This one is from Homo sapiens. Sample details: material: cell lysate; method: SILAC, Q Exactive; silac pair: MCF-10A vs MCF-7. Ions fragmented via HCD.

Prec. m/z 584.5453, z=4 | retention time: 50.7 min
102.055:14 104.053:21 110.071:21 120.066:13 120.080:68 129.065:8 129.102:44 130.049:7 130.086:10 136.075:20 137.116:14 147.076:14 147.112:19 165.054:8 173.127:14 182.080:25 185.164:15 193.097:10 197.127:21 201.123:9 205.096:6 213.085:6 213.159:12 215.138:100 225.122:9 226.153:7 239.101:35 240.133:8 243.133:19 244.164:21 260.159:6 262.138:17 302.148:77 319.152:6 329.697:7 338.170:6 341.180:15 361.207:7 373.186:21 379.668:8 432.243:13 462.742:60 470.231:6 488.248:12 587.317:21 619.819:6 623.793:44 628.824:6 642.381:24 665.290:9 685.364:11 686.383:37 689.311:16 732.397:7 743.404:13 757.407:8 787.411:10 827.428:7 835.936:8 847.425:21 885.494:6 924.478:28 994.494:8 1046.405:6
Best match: MEKEFPGFLENQKDPLAVDK
Estimated confidence: very strong, 99%
Other contenders: none in contention
Calculated monoisotopic mass: 2334.1566 Da; Precursor mass error: -1.9 ppm; Protein: Protein S100-A10 (S100A10, P60903); Residues: 35-54; Organism: Homo sapiens; Precursor neutral mass: 2334.152 Da
Peak labels: 102.055 -> imm E, 104.053 -> imm M, 120.080 -> imm F, 129.102 -> y1-H2O, 130.086 -> y1-NH3, 147.112 -> y1, 262.138 -> y2, 302.148 -> internal FPG, 341.180 -> internal KDP, 361.207 -> y3, 432.243 -> y4, 619.819 -> y11-H2O++, 628.824 -> y11++, 642.381 -> y6, 665.290 -> b5, 685.364 -> y12++, 757.407 -> y7, 787.411 -> y14++, 827.428 -> y15-NH3++, 835.936 -> y15++, 885.494 -> y8